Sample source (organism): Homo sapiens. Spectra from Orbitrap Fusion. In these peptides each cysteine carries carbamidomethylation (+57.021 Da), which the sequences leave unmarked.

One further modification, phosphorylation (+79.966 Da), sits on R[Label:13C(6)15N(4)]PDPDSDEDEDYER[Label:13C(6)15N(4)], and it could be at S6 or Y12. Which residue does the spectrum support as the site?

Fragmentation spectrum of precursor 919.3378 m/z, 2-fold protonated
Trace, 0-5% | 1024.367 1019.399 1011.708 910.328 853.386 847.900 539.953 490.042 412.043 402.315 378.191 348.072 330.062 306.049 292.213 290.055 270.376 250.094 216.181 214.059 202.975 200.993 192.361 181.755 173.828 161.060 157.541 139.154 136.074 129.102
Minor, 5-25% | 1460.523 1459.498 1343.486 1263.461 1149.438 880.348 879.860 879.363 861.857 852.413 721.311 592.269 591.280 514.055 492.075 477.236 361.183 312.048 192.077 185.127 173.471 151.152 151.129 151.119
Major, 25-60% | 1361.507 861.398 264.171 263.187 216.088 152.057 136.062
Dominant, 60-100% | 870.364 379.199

S6 accounts for y3 at 477.236, y4 at 592.269 and y5 at 721.311, which Y12 cannot do. Site assignment: S6 (R[Label:13C(6)15N(4)]PDPDS[Phospho]DEDEDYER[Label:13C(6)15N(4)]).

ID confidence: 99%
Peak labels: 185.127 is y1 | 477.236 is y3 | 592.269 is y4 | 721.311 is y5 | 1459.498 is y11 | 264.171 is b2 | 379.199 is b3 | 591.280 is b5 | 1149.438 is y9-H3PO4 | 1361.507 is y11-H3PO4 | 361.183 is b3-H2O | 1019.399 is b9-H3PO4 | 1263.461 is b11-H3PO4 | 870.364 is parent-H3PO4(2+) | 910.328 is parent-H2O(2+) | 136.074 is imm(Y) | 1460.523 is y11 isotope